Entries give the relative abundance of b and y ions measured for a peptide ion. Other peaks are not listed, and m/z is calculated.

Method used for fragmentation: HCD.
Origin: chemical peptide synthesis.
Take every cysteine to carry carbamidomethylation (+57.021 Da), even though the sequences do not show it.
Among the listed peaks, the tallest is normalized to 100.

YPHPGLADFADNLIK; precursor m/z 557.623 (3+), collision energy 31
	x=673.388 i=100 annotation=y6
	x=602.351 i=62 annotation=y5
	x=851.405 i=48 annotation=b8
	x=820.456 i=33 annotation=y7
	x=665.341 i=32 annotation=b6
	x=398.182 i=28 annotation=b3
	x=426.206 i=24 annotation=b8^2+
	x=935.483 i=24 annotation=y8
	x=487.324 i=19 annotation=y4
	x=147.113 i=18 annotation=y1
	x=736.378 i=17 annotation=b7
	x=260.197 i=15 annotation=y2
	x=552.257 i=11 annotation=b5
	x=637.343 i=11 annotation=y12^2+
	x=998.473 i=10 annotation=b9
	x=410.732 i=9 annotation=y7^2+
	x=1006.520 i=6 annotation=y9
	x=373.281 i=5 annotation=y3
	x=1273.679 i=5 annotation=y12
	x=276.632 i=4 annotation=b5^2+
	x=333.174 i=4 annotation=b6^2+
	x=368.692 i=3 annotation=b7^2+
	x=754.399 i=3 annotation=y14^2+
	x=261.123 i=2 annotation=b2
	x=337.198 i=2 annotation=y6^2+
	x=499.740 i=2 annotation=b9^2+
	x=592.772 i=2 annotation=b11^2+
	x=649.794 i=2 annotation=b12^2+
	x=705.872 i=2 annotation=y13^2+
	x=1298.580 i=2 annotation=b12
	x=535.259 i=1 annotation=b10^2+
	x=1176.626 i=1 annotation=y11
	x=1184.537 i=1 annotation=b11

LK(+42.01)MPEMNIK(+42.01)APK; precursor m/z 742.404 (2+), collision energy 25
	x=1069.571 i=100 annotation=y9
	x=284.197 i=70 annotation=b2
	x=1200.612 i=53 annotation=y10
	x=415.237 i=37 annotation=b3
	x=600.809 i=21 annotation=y10^2+
	x=244.166 i=6 annotation=y2
	x=535.289 i=6 annotation=y9^2+
	x=315.203 i=4 annotation=y3
	x=843.476 i=4 annotation=y7
	x=485.308 i=3 annotation=y4
	x=685.862 i=3 annotation=y11^2+
	x=712.435 i=3 annotation=y6
	x=1240.643 i=3 annotation=b10
	x=147.113 i=1 annotation=y1
	x=972.518 i=1 annotation=y8
	x=1169.606 i=1 annotation=b9

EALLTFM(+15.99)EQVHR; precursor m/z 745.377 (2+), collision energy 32
	x=1063.499 i=100 annotation=y8
	x=201.087 i=99 annotation=b2
	x=314.171 i=82 annotation=b3
	x=962.451 i=56 annotation=y7
	x=175.119 i=42 annotation=y1
	x=1176.583 i=38 annotation=y9
	x=312.178 i=37 annotation=y2
	x=815.383 i=35 annotation=y6
	x=668.347 i=33 annotation=y5
	x=411.246 i=21 annotation=y3
	x=532.253 i=20 annotation=y8^2+
	x=539.305 i=20 annotation=y4
	x=588.795 i=18 annotation=y9^2+
	x=481.729 i=14 annotation=y7^2+
	x=645.337 i=12 annotation=y10^2+
	x=427.255 i=7 annotation=b4
	x=408.195 i=5 annotation=y6^2+
	x=1289.667 i=5 annotation=y10
	x=528.303 i=4 annotation=b5

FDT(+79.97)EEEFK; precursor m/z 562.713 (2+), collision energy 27
	x=263.103 i=100 annotation=b2
	x=977.350 i=91 annotation=y7
	x=294.181 i=89 annotation=y2
	x=681.309 i=57 annotation=y5
	x=552.266 i=51 annotation=y4
	x=147.113 i=43 annotation=y1
	x=862.323 i=43 annotation=y6
	x=444.117 i=22 annotation=b3
	x=423.224 i=20 annotation=y3
	x=702.202 i=12 annotation=b5
	x=831.244 i=10 annotation=b6
	x=573.159 i=6 annotation=b4

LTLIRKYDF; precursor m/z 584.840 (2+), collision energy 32
	x=954.541 i=100 annotation=y7
	x=528.298 i=76 annotation=y8^2+
	x=1055.588 i=63 annotation=y8
	x=841.457 i=60 annotation=y6
	x=502.300 i=47 annotation=b8^2+
	x=215.139 i=43 annotation=b2
	x=477.774 i=43 annotation=y7^2+
	x=728.373 i=28 annotation=y5
	x=725.503 i=23 annotation=b6
	x=281.113 i=17 annotation=y2
	x=444.787 i=16 annotation=b7^2+
	x=888.567 i=16 annotation=b7
	x=166.086 i=14 annotation=y1
	x=572.271 i=7 annotation=y4
	x=597.408 i=7 annotation=b5
	x=1003.594 i=7 annotation=b8
	x=328.223 i=5 annotation=b3
	x=421.232 i=4 annotation=y6^2+

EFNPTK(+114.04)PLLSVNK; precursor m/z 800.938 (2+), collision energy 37
	x=770.477 i=100 annotation=y7
	x=261.156 i=55 annotation=y2
	x=447.256 i=39 annotation=y4
	x=605.861 i=22 annotation=y10^2+
	x=277.118 i=20 annotation=b2
	x=147.113 i=19 annotation=y1
	x=560.340 i=19 annotation=y5
	x=1210.715 i=18 annotation=y10
	x=1012.615 i=16 annotation=y8
	x=360.224 i=14 annotation=y3
	x=391.161 i=7 annotation=b3
	x=673.424 i=7 annotation=y6
	x=1113.663 i=7 annotation=y9
	x=506.811 i=6 annotation=y8^2+

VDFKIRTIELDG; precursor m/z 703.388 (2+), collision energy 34
	x=916.510 i=100 annotation=y8
	x=1102.625 i=80 annotation=b9
	x=191.066 i=72 annotation=y2
	x=215.103 i=71 annotation=b2
	x=551.816 i=57 annotation=b9^2+
	x=1044.605 i=53 annotation=y9
	x=803.426 i=51 annotation=y7
	x=665.872 i=41 annotation=b11^2+
	x=1191.673 i=36 annotation=y10
	x=596.340 i=30 annotation=y10^2+
	x=973.583 i=25 annotation=b8
	x=304.150 i=22 annotation=y3
	x=608.358 i=21 annotation=b10^2+
	x=653.854 i=19 annotation=y11^2+
	x=860.499 i=18 annotation=b7
	x=1306.700 i=16 annotation=y11
	x=522.806 i=15 annotation=y9^2+
	x=362.171 i=14 annotation=b3
	x=603.350 i=14 annotation=b5
	x=1215.710 i=14 annotation=b10
	x=490.266 i=7 annotation=b4
	x=433.193 i=6 annotation=y4

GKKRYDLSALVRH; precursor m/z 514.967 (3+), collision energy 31
	x=679.389 i=100 annotation=y11^2+
	x=431.251 i=77 annotation=b7^2+
	x=374.709 i=73 annotation=b6^2+
	x=524.330 i=73 annotation=y4
	x=595.367 i=68 annotation=y5
	x=682.399 i=68 annotation=y6
	x=411.246 i=64 annotation=y3
	x=474.767 i=64 annotation=b8^2+
	x=510.285 i=64 annotation=b9^2+
	x=156.077 i=45 annotation=y1
	x=694.412 i=45 annotation=b12^2+
	x=566.827 i=36 annotation=b10^2+
	x=262.669 i=23 annotation=y4^2+
	x=341.703 i=23 annotation=y6^2+
	x=748.410 i=23 annotation=b6
	x=795.484 i=23 annotation=y7
	x=186.124 i=18 annotation=b2
	x=298.187 i=18 annotation=y5^2+
	x=312.178 i=14 annotation=y2
	x=615.341 i=14 annotation=y10^2+
	x=861.494 i=14 annotation=b7
	x=398.245 i=9 annotation=y7^2+
	x=616.362 i=9 annotation=b11^2+
	x=1019.563 i=9 annotation=b9

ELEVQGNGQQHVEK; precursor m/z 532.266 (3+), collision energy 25
	x=498.746 i=100 annotation=y9^2+
	x=562.776 i=71 annotation=y10^2+
	x=612.310 i=59 annotation=y11^2+
	x=676.831 i=53 annotation=y12^2+
	x=243.134 i=12 annotation=b2
	x=996.486 i=11 annotation=y9
	x=413.214 i=10 annotation=y7^2+
	x=276.155 i=7 annotation=y2
	x=147.113 i=6 annotation=y1
	x=470.236 i=6 annotation=y8^2+
	x=372.177 i=5 annotation=b3
	x=512.283 i=5 annotation=y4
	x=640.341 i=4 annotation=y5
	x=825.421 i=4 annotation=y7
	x=375.224 i=3 annotation=y3
	x=733.373 i=2 annotation=y13^2+
	x=939.464 i=2 annotation=y8
	x=768.400 i=1 annotation=y6
	x=1124.544 i=1 annotation=y10

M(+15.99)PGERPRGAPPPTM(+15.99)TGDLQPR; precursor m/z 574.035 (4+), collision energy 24
	x=786.410 i=100 annotation=y7
	x=680.843 i=98 annotation=b13^2+
	x=355.847 i=82 annotation=b10^3+
	x=685.363 i=70 annotation=y6
	x=754.361 i=41 annotation=b14^2+
	x=628.341 i=37 annotation=y5
	x=513.314 i=31 annotation=y4
	x=272.172 i=29 annotation=y2
	x=467.227 i=27 annotation=y8^2+
	x=484.740 i=27 annotation=b9^2+
	x=533.267 i=25 annotation=b10^2+
	x=933.446 i=20 annotation=y8
	x=400.230 i=17 annotation=y3
	x=536.926 i=16 annotation=b15^3+
	x=388.198 i=14 annotation=b11^3+
	x=454.231 i=14 annotation=b13^3+
	x=594.275 i=14 annotation=b17^3+
	x=890.909 i=13 annotation=b17^2+
	x=393.709 i=11 annotation=y7^2+
	x=581.793 i=8 annotation=b11^2+
	x=503.243 i=7 annotation=b14^3+
	x=1034.494 i=7 annotation=y9
	x=323.496 i=6 annotation=b9^3+
	x=175.119 i=4 annotation=y1
	x=420.549 i=4 annotation=b12^3+
	x=566.277 i=4 annotation=y10^2+
	x=674.656 i=4 annotation=b19^3+
	x=716.032 i=4 annotation=y20^3+
	x=631.970 i=2 annotation=b18^3+
	x=804.885 i=2 annotation=b15^2+
	x=833.395 i=2 annotation=b16^2+
	x=947.451 i=2 annotation=b18^2+
	x=1131.546 i=2 annotation=y10
	x=257.161 i=1 annotation=y4^2+
	x=431.159 i=1 annotation=b4

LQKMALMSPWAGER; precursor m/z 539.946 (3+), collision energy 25
	x=358.180 i=100 annotation=y6^2+
	x=715.352 i=57 annotation=y6
	x=432.220 i=29 annotation=y4
	x=618.299 i=24 annotation=y5
	x=401.696 i=20 annotation=y7^2+
	x=802.384 i=19 annotation=y7
	x=361.183 i=16 annotation=y3
	x=903.479 i=10 annotation=b8
	x=685.407 i=9 annotation=b6
	x=242.150 i=8 annotation=b2
	x=688.844 i=7 annotation=y12^2+
	x=816.447 i=7 annotation=b7
	x=452.243 i=4 annotation=b8^2+
	x=175.119 i=3 annotation=y1
	x=500.770 i=3 annotation=b9^2+
	x=572.323 i=3 annotation=b5
	x=933.425 i=3 annotation=y8
	x=309.653 i=2 annotation=y5^2+
	x=343.207 i=2 annotation=b6^2+
	x=408.727 i=2 annotation=b7^2+
	x=501.285 i=2 annotation=b4
	x=752.874 i=2 annotation=y13^2+

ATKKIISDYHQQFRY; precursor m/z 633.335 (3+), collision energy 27
	x=521.249 i=100 annotation=y7^2+
	x=799.410 i=59 annotation=y12^2+
	x=735.362 i=54 annotation=y11^2+
	x=741.368 i=42 annotation=y5
	x=678.820 i=37 annotation=y10^2+
	x=439.717 i=32 annotation=y6^2+
	x=579.319 i=29 annotation=b10^2+
	x=613.309 i=28 annotation=y4
	x=857.509 i=24 annotation=b8
	x=622.278 i=23 annotation=y9^2+
	x=542.366 i=14 annotation=b5
	x=863.457 i=14 annotation=y13^2+
	x=182.081 i=13 annotation=y1
	x=878.427 i=12 annotation=y6
	x=485.251 i=9 annotation=y3
	x=643.349 i=9 annotation=b11^2+
	x=1243.549 i=8 annotation=y9
	x=429.282 i=7 annotation=b4
	x=173.092 i=6 annotation=b2
	x=1020.572 i=6 annotation=b9
	x=301.187 i=5 annotation=b3
	x=338.182 i=5 annotation=y2
	x=655.450 i=5 annotation=b6
	x=1041.490 i=5 annotation=y7
	x=243.129 i=3 annotation=y3^2+
	x=578.762 i=3 annotation=y8^2+
	x=707.378 i=3 annotation=b12^2+
	x=858.963 i=3 annotation=b14^2+
	x=1356.633 i=3 annotation=y10
	x=510.790 i=2 annotation=b9^2+
	x=780.912 i=2 annotation=b13^2+